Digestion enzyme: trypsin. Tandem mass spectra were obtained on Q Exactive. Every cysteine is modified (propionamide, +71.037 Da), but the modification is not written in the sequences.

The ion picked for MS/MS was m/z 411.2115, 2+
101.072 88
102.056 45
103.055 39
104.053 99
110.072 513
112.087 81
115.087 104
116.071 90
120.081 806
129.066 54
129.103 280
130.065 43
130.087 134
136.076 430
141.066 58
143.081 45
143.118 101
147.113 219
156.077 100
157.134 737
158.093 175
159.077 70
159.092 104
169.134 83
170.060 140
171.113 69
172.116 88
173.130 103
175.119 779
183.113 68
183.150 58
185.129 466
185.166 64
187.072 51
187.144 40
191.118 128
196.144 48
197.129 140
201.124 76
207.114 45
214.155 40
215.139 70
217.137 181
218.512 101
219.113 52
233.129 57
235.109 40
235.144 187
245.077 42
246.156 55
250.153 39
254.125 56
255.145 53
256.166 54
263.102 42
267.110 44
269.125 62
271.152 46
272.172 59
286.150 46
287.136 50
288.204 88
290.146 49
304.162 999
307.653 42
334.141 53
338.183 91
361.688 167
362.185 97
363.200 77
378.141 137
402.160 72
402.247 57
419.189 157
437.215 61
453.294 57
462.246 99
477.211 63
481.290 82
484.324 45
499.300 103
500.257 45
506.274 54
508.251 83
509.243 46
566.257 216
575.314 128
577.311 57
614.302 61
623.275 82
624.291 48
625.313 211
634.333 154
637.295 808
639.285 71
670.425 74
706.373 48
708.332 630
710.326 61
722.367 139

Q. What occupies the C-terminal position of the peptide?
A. R, arginine.

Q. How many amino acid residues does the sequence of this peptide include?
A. The peptide has 7 residues.

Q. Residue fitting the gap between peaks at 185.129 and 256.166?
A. They sit 71.037 apart, and that matches alanine (A) (residue mass 71.037).

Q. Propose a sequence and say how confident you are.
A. LAAFDER
Estimated probability: 0.99

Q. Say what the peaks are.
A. y1 at 175.119, y2 at 304.162, y3 at 419.189, y4 at 566.257, y5 at 637.295, y6 at 708.332, b2 at 185.129, b3 at 256.166, y1-NH3 at 158.093, y2-H2O at 286.150, y2-NH3 at 287.136, y3-NH3 at 402.160, a2 at 157.134, internal-AA-CO at 115.087, internal-AA at 143.081, internal-AF-CO at 191.118, internal-AF at 219.113, internal-FD-CO at 235.109, internal-DE at 245.077, internal-FD at 263.102, internal-AFD at 334.141, immonium E at 102.056, immonium R-NH3 at 112.087, immonium F at 120.081

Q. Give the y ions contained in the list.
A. y1, y2, y3, y4, y5 and y6.

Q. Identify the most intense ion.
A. m/z 304.162 represents y2, namely the last 2 residues (ER), charge 1+.

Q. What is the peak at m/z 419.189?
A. mz=419.189; ion=y3; description=the last 3 residues (DER), charge 1+

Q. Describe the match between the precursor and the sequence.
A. From the calculated m/z, 411.2112, an error of +0.6 ppm follows.